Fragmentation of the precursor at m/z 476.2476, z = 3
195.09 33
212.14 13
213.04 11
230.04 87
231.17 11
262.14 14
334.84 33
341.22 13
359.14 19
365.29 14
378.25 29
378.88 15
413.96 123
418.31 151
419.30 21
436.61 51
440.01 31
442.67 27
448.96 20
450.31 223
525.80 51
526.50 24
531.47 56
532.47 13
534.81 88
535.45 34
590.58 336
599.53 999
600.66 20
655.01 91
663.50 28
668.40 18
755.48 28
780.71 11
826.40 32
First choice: TQEEIASHIGVSR
P(correct): 99%
Could also be: n/a
Formula: C59H99N19O22; Intensity explained: 75%; Backbone bonds with an ion: 8 of 12; Precursor neutral mass: 1425.721 Da; Residues the ladder does not order: E4-I5, G10-R13
Ion assignments: 418.31 is y4, 531.47 is y5, 668.40 is y6, 334.84 is y6²⁺, 755.48 is y7, 378.25 is y7²⁺, 826.40 is y8, 413.96 is y8²⁺, 534.81 is y10²⁺, 599.53 is y11²⁺, 663.50 is y12²⁺, 442.67 is y12³⁺, 230.04 is b2, 448.96 is b8²⁺, 590.58 is y11-H2O²⁺, 419.30 is y4+i, 532.47 is y5+i

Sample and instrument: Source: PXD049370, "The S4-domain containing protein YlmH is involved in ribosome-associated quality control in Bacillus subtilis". Sample source (organism): Bacillus subtilis subsp. subtilis str. 168. The sample: strain: 168; material: cells; medium: LB; extract: anti-FLAG affinity pull-down, in-gel tryptic digest. Proteolysis: trypsin. MS/MS acquired on Q Exactive Plus. Low-resolution MS/MS; allow 0.5 m/z on fragment masses.